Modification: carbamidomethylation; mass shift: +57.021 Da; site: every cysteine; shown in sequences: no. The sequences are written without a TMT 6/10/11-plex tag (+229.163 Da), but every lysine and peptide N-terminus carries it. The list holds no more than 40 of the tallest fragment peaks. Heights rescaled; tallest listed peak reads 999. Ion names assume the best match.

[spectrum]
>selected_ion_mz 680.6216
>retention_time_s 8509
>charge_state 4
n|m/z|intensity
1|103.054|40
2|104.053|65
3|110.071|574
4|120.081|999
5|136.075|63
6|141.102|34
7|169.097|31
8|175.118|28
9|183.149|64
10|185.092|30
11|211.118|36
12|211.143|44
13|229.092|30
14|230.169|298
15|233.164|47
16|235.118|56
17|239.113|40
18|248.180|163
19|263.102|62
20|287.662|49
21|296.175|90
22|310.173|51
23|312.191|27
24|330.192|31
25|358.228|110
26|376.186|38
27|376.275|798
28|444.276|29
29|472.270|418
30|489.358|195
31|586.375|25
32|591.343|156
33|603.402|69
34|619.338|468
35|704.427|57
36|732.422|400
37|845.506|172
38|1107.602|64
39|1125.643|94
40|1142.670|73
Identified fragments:
- 376.28: y1
- 489.36: y2
- 603.40: y3
- 1142.67: y8
- 358.23: b1
- 472.27: b2
- 619.34: b3
- 732.42: b4
- 845.51: b5
- 1107.60: b7
- 586.38: y3-NH3
- 1125.64: y8-NH3
- 444.28: a2
- 591.34: a3
- 704.43: a4
- 183.15: int(PL-CO)
- 211.12: int(TH-CO)
- 211.14: int(PL)
- 229.09: int(NN)
- 235.12: int(HP)
- 239.11: int(TH)
- 263.10: int(FD)
- 312.19: int(PLT)
- 376.19: int(LFD)
- 104.05: imm(M)
- 110.07: imm(H)
- 120.08: imm(F)
- 230.17: whole tag
ID: QNFLLFDMTTHPLTNNNIK, 0.99
Mods: only the fixed ones | Precursor error: +0.1 ppm | Share of listed intensity explained: 89% | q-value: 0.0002 | From protein: Golgi phosphoprotein 3 (Golph3, Q9CRA5) | Residues: 192-210 | Neutral mass: 2718.457 Da | Order not fixed by the main ion series: F6-D7, M8-H11, P12-N16

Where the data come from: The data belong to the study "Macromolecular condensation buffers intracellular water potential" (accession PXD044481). The sample analysed here came from Mus musculus. Experimental condition: material: primary lung fibroblasts; tmt channels: control, hypoosmotic, hyperosmotic, low temperature, high temperature (duplicates) mixed in one run. Digested with trypsin. Peptides were fragmented with HCD and the spectra were recorded on Q Exactive.